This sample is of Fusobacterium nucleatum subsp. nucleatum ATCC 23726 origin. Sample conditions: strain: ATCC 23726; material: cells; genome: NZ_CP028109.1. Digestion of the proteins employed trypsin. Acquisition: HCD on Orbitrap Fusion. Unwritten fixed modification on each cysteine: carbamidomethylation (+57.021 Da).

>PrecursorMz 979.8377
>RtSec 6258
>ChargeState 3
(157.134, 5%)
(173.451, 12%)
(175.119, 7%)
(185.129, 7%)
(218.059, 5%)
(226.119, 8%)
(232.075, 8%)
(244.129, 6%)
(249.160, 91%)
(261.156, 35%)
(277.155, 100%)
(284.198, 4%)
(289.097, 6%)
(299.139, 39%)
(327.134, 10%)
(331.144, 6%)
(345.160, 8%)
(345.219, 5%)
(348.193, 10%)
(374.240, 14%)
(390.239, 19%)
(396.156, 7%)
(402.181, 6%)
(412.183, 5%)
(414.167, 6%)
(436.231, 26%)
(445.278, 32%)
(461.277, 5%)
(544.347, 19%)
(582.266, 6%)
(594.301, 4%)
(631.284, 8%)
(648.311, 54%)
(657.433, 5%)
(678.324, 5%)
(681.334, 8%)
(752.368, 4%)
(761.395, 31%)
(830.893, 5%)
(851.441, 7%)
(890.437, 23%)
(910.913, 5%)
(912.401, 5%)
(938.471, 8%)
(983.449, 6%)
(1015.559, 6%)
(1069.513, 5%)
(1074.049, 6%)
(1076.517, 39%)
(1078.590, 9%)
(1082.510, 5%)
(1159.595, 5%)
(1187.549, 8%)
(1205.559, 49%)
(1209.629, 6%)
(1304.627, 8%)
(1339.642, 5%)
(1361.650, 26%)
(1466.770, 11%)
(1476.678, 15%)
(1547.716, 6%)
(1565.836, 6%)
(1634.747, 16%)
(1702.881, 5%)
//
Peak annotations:
261.156	y2
374.240	y3
445.278	y4
544.347	y5
657.433	y6
1078.590	y10
1209.629	y11
1466.770	y14
1565.836	y15
1074.049	y21^2
277.155	b2
390.239	b3
461.277	b4
678.324	b6
244.129	y2-NH3
249.160	a2
157.134	int IA-CO
185.129	int IA
218.059	int CG
232.075	int AC
284.198	int IVA
289.097	int ACG
331.144	int CGI
345.160	int IAC
348.193	int YIA
402.181	int IACG
Best match: LYIACGISGATQHVSGIMGSNYIVAINK - 99%
Error: +0.8 ppm | Intensity explained: 47% | Backbone bonds with an ion: 14 of 27 | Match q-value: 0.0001 | Neutral mass: 2936.491 Da | Order taken from the database: L1-Y2, C5-G6, S8-H13, S15-I17, G19-Y22, N27-K28